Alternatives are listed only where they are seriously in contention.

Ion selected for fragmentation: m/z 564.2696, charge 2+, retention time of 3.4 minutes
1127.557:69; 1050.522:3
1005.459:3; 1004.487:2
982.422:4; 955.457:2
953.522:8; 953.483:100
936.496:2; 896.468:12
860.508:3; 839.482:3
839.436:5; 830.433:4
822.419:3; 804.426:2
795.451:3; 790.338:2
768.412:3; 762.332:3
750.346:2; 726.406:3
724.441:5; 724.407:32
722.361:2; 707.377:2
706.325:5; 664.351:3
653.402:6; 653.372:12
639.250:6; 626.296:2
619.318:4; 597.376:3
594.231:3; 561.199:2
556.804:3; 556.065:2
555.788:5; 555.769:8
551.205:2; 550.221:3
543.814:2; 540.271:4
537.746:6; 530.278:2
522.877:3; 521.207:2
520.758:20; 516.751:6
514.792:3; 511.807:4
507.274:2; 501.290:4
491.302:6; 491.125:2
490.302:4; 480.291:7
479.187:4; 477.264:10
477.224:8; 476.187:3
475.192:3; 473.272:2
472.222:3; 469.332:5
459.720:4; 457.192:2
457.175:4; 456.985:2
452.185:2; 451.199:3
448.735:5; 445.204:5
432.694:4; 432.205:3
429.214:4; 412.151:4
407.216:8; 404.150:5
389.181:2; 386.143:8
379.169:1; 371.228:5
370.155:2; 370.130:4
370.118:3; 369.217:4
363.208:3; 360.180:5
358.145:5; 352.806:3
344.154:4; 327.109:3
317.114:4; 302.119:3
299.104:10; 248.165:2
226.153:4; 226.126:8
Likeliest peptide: SSGGDAYNKTK
Est. probability: 99%
Modifications: none
Molecular formula: C46H74N14O19
Monoisotopic mass: 1126.5255 Da
Intensity explained: 39%
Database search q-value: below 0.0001
Neutral mass: 1126.525 Da
Stretches of unproven order: N8-K9, T10-K11
Explained peaks: 248.165 (y2) | 317.114 (int. SGGD) | 386.143 (b5-H2O) | 404.150 (b5) | 448.735 (y8++) | 457.175 (b6-H2O) | 473.272 (y4-NH3) | 475.192 (b6) | 490.302 (y4) | 520.758 (y10++) | 555.769 (precursor-NH3++) | 653.372 (y5) | 707.377 (y6-NH3) | 724.407 (y6) | 822.419 (y7-NH3) | 839.436 (y7) | 896.468 (y8) | 953.483 (y9)

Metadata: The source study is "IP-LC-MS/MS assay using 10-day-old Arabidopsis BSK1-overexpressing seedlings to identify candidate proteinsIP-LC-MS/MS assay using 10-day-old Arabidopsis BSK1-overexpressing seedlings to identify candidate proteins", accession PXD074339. This sample is of Arabidopsis thaliana origin. Recorded for this sample: material: seedlings; time: 10 days; extract: anti-GFP immunoprecipitation. The digesting enzyme was trypsin. Instrument = timsTOF Pro; fragmentation = CID.